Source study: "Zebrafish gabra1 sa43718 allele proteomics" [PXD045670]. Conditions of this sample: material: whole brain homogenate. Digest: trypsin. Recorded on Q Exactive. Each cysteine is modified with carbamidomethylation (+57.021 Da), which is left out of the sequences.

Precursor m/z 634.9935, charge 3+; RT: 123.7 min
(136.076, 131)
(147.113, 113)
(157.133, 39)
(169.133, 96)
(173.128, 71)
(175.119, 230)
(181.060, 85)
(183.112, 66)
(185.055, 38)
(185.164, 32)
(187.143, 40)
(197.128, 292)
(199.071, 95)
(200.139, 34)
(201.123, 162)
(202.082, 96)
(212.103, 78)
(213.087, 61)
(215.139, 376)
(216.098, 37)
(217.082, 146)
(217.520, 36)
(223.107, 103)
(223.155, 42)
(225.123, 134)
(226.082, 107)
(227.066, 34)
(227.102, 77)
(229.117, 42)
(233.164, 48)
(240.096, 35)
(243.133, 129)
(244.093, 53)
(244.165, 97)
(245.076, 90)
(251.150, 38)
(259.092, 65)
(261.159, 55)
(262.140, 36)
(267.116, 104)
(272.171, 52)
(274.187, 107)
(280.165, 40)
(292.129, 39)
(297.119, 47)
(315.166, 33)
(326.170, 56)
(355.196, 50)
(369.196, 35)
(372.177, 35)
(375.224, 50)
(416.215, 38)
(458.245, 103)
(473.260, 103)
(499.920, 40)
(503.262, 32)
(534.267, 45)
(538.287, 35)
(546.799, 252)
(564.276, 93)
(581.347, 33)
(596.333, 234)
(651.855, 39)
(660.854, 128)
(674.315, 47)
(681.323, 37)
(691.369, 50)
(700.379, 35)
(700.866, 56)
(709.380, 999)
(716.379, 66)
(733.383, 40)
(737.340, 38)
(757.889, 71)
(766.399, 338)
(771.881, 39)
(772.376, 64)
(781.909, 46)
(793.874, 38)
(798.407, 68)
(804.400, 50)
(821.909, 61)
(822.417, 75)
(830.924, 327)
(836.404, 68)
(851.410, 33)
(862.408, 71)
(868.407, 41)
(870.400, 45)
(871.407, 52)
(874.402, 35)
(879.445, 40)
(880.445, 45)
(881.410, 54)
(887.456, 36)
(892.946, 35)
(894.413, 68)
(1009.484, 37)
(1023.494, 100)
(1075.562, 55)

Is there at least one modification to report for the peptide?
Modifications to report: none.

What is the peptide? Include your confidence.
ELENPEVPREEVLGHR
Estimated confidence: very strong, 99%

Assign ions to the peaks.
- internal-VP-CO, 169.133
- y1, 175.119
- internal-VP, 197.128
- internal-EV-CO, 201.123
- internal-NP, 212.103
- a2, 215.139
- internal-EN-CO, 216.098
- b2-H2O, 225.123
- internal-EN-H2O, 226.082
- internal-PE, 227.102
- internal-EV, 229.117
- b2, 243.133
- internal-EN, 244.093
- internal-EE, 259.092
- internal-PEV, 326.170
- y3, 369.196
- b3, 372.177
- y9-NH3^2, 538.287
- y9^2, 546.799
- y5, 581.347
- y10^2, 596.333
- y11-H2O^2, 651.855
- y11^2, 660.854
- y12-H2O^2, 700.379
- y12-NH3^2, 700.866
- y12^2, 709.380
- y13-NH3^2, 757.889
- y13^2, 766.399
- y14-H2O^2, 821.909
- y7-NH3, 822.417
- y14^2, 830.924
- y15^2, 887.456
- y9-NH3, 1075.562

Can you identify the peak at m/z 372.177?
The identity of the m/z 372.177 peak is b3: the first 3 residues (ELE), charge 1+.

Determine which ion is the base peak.
That's y12^2 at m/z 709.380, in other words the last 12 residues (PEVPREEVLGHR), charge 2+.

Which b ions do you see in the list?
b2 and b3.

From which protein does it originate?
Double-strand-break repair protein rad21 homolog A (rad21a, Q6TEL1), residues 420 to 435.